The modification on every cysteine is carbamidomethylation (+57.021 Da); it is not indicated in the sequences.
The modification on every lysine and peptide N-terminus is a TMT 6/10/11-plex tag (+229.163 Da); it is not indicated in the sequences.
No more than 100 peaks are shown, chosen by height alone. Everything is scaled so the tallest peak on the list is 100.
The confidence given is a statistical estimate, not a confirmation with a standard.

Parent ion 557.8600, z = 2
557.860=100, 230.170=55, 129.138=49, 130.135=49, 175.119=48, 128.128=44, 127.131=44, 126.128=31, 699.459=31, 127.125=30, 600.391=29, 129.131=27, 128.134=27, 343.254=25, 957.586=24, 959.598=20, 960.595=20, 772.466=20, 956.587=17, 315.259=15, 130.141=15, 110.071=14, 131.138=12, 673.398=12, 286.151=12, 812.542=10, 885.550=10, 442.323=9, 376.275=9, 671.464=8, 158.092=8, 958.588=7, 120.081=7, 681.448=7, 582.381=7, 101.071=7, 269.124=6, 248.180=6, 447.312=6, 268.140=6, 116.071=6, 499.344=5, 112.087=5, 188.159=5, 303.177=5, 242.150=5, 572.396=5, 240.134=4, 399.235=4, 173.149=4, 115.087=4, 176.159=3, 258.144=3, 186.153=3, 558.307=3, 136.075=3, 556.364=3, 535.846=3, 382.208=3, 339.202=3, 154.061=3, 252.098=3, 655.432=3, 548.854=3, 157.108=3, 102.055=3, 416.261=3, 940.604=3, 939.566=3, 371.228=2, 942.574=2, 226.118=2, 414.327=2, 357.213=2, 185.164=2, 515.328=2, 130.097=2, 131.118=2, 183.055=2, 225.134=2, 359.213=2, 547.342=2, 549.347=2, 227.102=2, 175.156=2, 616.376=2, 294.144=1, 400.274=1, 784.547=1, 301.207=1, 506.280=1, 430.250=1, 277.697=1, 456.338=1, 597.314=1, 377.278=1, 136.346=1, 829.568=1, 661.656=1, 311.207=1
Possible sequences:
#1 LVGTVIQR: secure
PTMs: only the fixed ones; Formula: C47[13C]4H92N13[15N]O13; Intensity explained: 76%; Residues the ladder does not order: none
Explained peaks: 101.071 (immonium Q); 112.087 (immonium R-NH3); 126.128 (reporter ion); 127.125 (reporter ion); 127.131 (reporter ion); 128.128 (reporter ion); 128.134 (reporter ion); 129.131 (reporter ion); 129.138 (reporter ion); 130.135 (reporter ion); 130.141 (reporter ion); 131.138 (reporter ion); 157.108 (y1-H2O); 158.092 (y1-NH3); 175.119 (y1); 230.170 (whole tag); 240.134 (internal-VGT-H2O); 242.150 (internal-IQ); 258.144 (internal-VGT); 286.151 (y2-NH3); 303.177 (y2); 315.259 (a1); 343.254 (b1); 357.213 (internal-VGTV); 371.228 (internal-GTVI); 399.235 (y3-NH3); 414.327 (a2); 416.261 (y3); 442.323 (b2); 499.344 (b3); 515.328 (y4); 548.854 (precursor-H2O 2+); 549.347 (precursor-NH3 2+); 557.860 (precursor 2+); 572.396 (a4); 582.381 (b4-H2O); 600.391 (b4); 616.376 (y5); 671.464 (a5); 673.398 (y6); 681.448 (b5-H2O); 699.459 (b5); 772.466 (y7); 784.547 (a6); 812.542 (b6); 940.604 (b7)

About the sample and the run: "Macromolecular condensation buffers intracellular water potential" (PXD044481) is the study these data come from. The sample under study is from Mus musculus. Conditions of this sample: material: primary lung fibroblasts; tmt channels: control, hypoosmotic, hyperosmotic, low temperature, high temperature (duplicates) mixed in one run. The digest was prepared with trypsin. Instrument and fragmentation method: Q Exactive, HCD.